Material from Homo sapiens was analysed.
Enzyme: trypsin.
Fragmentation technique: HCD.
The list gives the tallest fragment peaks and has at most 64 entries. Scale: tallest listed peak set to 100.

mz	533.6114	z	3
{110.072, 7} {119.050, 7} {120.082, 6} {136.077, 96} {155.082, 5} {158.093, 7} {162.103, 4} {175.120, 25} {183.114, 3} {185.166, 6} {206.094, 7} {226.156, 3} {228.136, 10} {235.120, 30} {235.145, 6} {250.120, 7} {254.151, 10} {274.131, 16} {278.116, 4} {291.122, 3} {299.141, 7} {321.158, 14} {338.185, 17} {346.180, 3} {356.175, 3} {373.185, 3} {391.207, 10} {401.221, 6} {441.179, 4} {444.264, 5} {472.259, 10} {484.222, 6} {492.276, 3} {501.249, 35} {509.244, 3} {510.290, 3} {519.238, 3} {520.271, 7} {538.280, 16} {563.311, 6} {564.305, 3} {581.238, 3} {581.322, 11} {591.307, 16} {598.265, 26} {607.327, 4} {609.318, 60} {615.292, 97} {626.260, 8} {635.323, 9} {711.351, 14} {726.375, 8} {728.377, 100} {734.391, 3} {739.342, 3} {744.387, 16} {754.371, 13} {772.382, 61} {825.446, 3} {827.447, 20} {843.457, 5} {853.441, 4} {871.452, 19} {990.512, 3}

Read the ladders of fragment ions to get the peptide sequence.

The precursor appears at m/z 533.6114 with charge 3+; its neutral mass is 1597.812 Da.

Beginning at water plus a proton (19.018), read the y ions from the C-terminus:
y1 175.120: +156.102 = R
y2 338.185: +163.065 = Y
y3 501.249: +163.064 = Y
y4 615.292: +114.043 = N
y5 728.377: +113.085 = L/I
y6 827.447: +99.070 = V
y7 990.512: +163.065 = Y
Between the last y ion and the whole peptide (MH+): 608.31 = residues not identified by this step

b ladder as read from the N-terminus, with a proton (1.007) as the base:
b2 235.120: +234.113 = maybe A + Y, or F + S, or H + P; order not shown
b? 391.207: +156.087 = maybe R, or G + V; order not shown
b? 538.280: +147.073 = F
b? 609.318: +71.038 = A
b? 772.382: +163.064 = Y
b? 871.452: +99.070 = V

That gives {234.113}{156.087}FAYVLNYYR; these steps do not settle the rest. L = Leu or Ile.

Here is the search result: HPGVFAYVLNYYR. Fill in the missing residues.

The gap of 234.113 is HP, calculated 234.112.
The gap of 156.087 is GV, calculated 156.090.
Total: 1597.804 Da calculated, 1597.812 Da from the precursor.

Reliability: 99%
Labelled peaks:
175.120	y1
338.185	y2
501.249	y3
615.292	y4
728.377	y5
827.447	y6
990.512	y7
235.120	b2
391.207	b4
538.280	b5
609.318	b6
772.382	b7
871.452	b8
158.093	y1-NH3
321.158	y2-NH3
484.222	y3-NH3
598.265	y4-NH3
711.351	y5-NH3
356.175	y5-NH3++
274.131	b3-H2O
520.271	b5-H2O
591.307	b6-H2O
754.371	b7-H2O
853.441	b8-H2O
581.322	a6
744.387	a7
843.457	a8
155.082	int. PG
228.136	int. LN
250.120	int. NY-CO
254.151	int. PGV
278.116	int. NY
401.221	int. PGVF
441.179	int. NYY
472.259	int. PGVFA
635.323	int. PGVFAY
110.072	imm H
120.082	imm F
136.077	imm Y